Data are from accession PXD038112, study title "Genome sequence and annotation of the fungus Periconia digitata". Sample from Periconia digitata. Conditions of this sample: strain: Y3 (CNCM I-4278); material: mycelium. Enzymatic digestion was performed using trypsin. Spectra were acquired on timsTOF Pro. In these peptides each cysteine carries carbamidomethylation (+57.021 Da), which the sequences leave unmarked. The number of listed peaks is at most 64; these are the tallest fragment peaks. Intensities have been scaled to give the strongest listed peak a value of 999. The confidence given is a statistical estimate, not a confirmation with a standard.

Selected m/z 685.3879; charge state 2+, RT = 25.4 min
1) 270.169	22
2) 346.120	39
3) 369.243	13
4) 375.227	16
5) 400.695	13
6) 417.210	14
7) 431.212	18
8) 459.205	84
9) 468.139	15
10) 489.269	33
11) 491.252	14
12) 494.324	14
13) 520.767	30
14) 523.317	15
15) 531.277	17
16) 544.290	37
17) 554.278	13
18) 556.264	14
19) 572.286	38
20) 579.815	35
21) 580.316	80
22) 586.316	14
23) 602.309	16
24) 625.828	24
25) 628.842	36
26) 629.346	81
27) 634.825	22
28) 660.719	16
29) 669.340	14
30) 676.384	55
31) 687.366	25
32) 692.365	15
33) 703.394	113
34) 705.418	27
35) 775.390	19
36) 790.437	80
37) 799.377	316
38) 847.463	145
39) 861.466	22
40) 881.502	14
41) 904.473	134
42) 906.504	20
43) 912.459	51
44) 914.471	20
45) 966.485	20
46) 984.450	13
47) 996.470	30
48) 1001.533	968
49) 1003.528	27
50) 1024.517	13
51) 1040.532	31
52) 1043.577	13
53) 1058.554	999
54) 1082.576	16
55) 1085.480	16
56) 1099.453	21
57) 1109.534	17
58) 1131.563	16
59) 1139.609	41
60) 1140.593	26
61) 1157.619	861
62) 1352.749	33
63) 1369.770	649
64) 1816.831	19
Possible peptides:
- LVVGPGGSTINSIR - 99%
Modified residues: none | Precursor mass error: -8.2 ppm | Intensity explained: 75% | Cleavages seen: 11 of 13 | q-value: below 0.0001 | Order taken from the database: T9-I10, I13-R14
Annotation:
y3: 375.227
y4: 489.269
y6: 703.394
y7: 790.437
y8: 847.463
y9: 904.473
y10: 1001.533
y11: 1058.554
y12: 1157.619
y13²⁺: 628.842
b4: 369.243
b6: 523.317
b10: 881.502
b12: 1082.576
y11-H2O: 1040.532
y11-H2O²⁺: 520.767
y12-H2O: 1139.609
y12-NH3: 1140.593
p-H2O²⁺: 676.384
p: 1369.770
Further peaks fit a co-eluting peptide: TEDLLPPDDVEK (2+, m/z 685.83): b3 346.120, b4 459.205, b5 572.286, b6 669.340, y7 799.377, y8 912.459